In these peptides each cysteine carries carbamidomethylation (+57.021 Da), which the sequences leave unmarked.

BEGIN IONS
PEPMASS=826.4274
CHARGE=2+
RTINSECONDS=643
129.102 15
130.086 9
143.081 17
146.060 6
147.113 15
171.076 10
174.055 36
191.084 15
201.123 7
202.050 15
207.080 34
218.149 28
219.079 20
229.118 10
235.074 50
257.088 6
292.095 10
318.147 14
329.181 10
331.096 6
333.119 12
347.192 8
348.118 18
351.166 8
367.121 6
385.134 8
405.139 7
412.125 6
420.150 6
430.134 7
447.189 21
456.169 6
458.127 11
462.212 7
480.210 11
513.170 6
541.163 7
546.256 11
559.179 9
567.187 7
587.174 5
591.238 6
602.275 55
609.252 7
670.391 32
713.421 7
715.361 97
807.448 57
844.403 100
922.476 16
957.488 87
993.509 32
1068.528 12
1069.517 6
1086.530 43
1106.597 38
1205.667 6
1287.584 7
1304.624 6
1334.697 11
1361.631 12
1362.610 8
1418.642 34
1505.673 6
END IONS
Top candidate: SMVEVLADHPGELVR, probability 0.99
Theoretical neutral mass: 1650.8399 Da
Matched intensity: 23%
Order not fixed by the main ion series: S1-M2, P10-R15
Peak annotations:
  807.448 y7
  1106.597 y10
  993.509 y9
  670.391 y6
  447.189 b4
  219.079 b2
  922.476 y8
  191.084 a2
  318.147 b3
  1334.697 y12
  546.256 b5
  1205.667 y11

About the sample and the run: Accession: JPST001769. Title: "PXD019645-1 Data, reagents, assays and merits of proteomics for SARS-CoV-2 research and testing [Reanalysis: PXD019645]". Cleavage enzyme: trypsin. The instrument was Orbitrap Fusion Lumos.